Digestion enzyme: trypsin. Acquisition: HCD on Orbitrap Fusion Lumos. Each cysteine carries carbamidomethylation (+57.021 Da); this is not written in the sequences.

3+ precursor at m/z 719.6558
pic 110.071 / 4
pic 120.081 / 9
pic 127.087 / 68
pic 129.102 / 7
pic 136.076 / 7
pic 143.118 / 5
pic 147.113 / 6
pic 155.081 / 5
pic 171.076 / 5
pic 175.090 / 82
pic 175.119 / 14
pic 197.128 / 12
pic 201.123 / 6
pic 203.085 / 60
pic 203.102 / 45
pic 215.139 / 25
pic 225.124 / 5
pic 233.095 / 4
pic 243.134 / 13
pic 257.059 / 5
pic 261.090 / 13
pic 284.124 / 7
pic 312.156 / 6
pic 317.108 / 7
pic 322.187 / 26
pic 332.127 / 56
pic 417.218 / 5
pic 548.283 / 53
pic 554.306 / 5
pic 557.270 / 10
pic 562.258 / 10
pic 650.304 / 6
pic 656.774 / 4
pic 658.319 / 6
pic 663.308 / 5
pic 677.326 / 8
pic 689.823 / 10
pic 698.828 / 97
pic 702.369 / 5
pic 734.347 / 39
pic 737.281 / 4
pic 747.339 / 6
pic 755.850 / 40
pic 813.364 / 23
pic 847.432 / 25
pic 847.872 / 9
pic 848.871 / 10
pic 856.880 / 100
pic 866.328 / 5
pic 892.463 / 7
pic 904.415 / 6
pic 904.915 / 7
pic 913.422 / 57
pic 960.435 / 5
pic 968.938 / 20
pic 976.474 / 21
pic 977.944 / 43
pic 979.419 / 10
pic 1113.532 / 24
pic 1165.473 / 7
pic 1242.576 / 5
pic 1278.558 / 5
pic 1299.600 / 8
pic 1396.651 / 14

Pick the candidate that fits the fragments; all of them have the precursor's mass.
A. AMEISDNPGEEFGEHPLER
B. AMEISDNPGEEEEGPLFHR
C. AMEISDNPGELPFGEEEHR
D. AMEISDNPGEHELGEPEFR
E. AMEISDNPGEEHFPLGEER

D, that is, AMEISDNPGEHELGEPEFR.

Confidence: firm, 99%
What each peak is: 110.071 Imm-H, 120.081 Imm-F, 127.087 int. PG-28, 155.081 int. PG, 175.090 a(2), 175.119 y(1), 201.123 int. IS, 203.085 b(2), 215.139 int. EI-28, 225.124 int. EI-18, 233.095 int. ME-28, 243.134 int. EI, 261.090 int. ME, 284.124 int. PGE, 317.108 int. SDN, 322.187 y(2), 332.127 b(3), 548.283 y(4), 557.270 y(9)(2+), 650.304 y(11)(2+), 663.308 int. PGEHEL, 677.326 y(5), 689.823 y(12)-18(2+), 698.828 y(12)(2+), 734.347 y(6), 747.339 y(13)-17(2+), 755.850 y(13)(2+), 813.364 y(14)(2+), 847.432 y(7), 847.872 y(15)-18(2+), 856.880 y(15)(2+), 904.415 y(16)-18(2+), 904.915 y(16)-17(2+), 913.422 y(16)(2+), 968.938 y(17)-18(2+), 976.474 y(8), 977.944 y(17)(2+), 1113.532 y(9), 1242.576 y(10), 1299.600 y(11), 1396.651 y(12)